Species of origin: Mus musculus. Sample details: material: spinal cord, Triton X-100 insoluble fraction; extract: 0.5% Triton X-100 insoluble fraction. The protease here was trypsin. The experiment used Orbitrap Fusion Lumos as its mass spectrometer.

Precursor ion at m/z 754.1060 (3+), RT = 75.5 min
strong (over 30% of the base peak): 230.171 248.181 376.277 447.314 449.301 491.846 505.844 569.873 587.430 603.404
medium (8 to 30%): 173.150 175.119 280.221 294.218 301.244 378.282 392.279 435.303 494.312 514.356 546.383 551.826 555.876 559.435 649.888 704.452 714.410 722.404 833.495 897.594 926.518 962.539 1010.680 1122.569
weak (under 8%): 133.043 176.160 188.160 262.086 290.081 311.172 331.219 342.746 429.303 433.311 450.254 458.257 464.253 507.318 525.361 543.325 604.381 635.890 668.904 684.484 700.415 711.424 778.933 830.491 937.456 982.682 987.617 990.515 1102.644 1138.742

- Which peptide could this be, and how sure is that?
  {"[+229.1629]-K[+229.1629]PVNLQC[+57.0215]EETGVAK[+229.1629]": "almost certain, 99%"}

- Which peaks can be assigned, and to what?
  - 230.171: whole tag
- 449.301: b4^2
- 376.277: y1
- 447.314: y2
- 587.430: b1
- 569.873: b6^2
- 505.844: b5^2
- 603.404: y4
- 704.452: y5
- 897.594: b4
- 833.495: y6
- 714.410: b8^2
- 559.435: a1
- 1010.680: b5
- 546.383: y3
- 1122.569: y8
- 294.218: b1^2
- 649.888: b7^2
- 392.279: b3^2
- 962.539: y7
- 1138.742: b6
- 778.933: b9^2
- 311.172: int. PVN
- 133.043: imm(C(cam))
- 342.746: b2^2
- 429.303: y2-18
- 290.081: int. C[+57.0215]E
- 982.682: a5
- 684.484: b2
- 262.086: int. C[+57.0215]E-28

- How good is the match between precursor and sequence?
  With a calculated m/z of 754.1028, the error comes to +4.3 ppm.